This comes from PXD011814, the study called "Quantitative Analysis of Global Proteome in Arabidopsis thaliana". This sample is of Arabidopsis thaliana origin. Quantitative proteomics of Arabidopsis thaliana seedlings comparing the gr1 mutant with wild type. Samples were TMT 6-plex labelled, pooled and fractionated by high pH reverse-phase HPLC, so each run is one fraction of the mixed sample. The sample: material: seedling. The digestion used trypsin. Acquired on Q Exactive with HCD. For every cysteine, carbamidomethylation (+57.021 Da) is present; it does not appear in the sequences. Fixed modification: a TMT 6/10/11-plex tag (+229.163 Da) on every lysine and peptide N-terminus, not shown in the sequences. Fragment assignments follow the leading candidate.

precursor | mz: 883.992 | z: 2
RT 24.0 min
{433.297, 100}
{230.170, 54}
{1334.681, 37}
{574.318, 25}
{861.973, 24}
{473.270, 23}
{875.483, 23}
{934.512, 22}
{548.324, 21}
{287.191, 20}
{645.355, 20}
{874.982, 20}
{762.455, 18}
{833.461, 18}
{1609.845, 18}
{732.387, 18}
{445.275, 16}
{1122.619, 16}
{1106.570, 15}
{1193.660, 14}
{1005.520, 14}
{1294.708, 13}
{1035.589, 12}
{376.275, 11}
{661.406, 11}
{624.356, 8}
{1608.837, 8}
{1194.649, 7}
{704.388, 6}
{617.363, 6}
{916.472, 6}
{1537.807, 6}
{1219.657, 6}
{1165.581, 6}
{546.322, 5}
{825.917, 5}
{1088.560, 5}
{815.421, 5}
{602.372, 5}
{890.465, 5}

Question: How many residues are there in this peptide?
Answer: Length: 13 residues.

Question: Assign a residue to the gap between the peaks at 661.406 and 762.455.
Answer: It works out to 101.049, which fits threonine (T) (residue mass 101.048).

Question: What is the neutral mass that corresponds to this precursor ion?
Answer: The m/z less the proton mass (1.00728), all multiplied by 2, is 1765.969 Da.

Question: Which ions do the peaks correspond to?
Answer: y1 +K at 376.275 | y2 +G at 433.297 | y3 +D at 548.324 | y4 +I at 661.406 | y5 +T at 762.455 | y8 +TTA at 1035.589 | y9 +S at 1122.619 | y10 +A at 1193.660 | y11 +T at 1294.708 | b1 +G at 287.191 | b2 +W at 473.270 | b3 +T at 574.318 | b4 +A at 645.355 | b5 +S at 732.387 | b8 +TTA at 1005.520 | b9 +T at 1106.570 | b10 +I at 1219.657 | b11 +D at 1334.681 | b6-H2O at 815.421 | b7-H2O at 916.472 | b9-H2O at 1088.560 | a2 at 445.275 | a3 at 546.322 | a4 at 617.363 | a5 at 704.388 | precursor-H2O^2 at 874.982 | intact tag at 230.170 | precursor-H2O^2 isotope at 875.483

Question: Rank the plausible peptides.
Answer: GWTASTTATIDGK
Certainty: 99%

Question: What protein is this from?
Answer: Thiohydroximate-O-sulfate sulfur/sulfate-lyase (nitrile-forming) NSP1 (NSP1, Q9SDM9), residues 431 to 443; the same sequence is also encoded elsewhere (other genes: 2).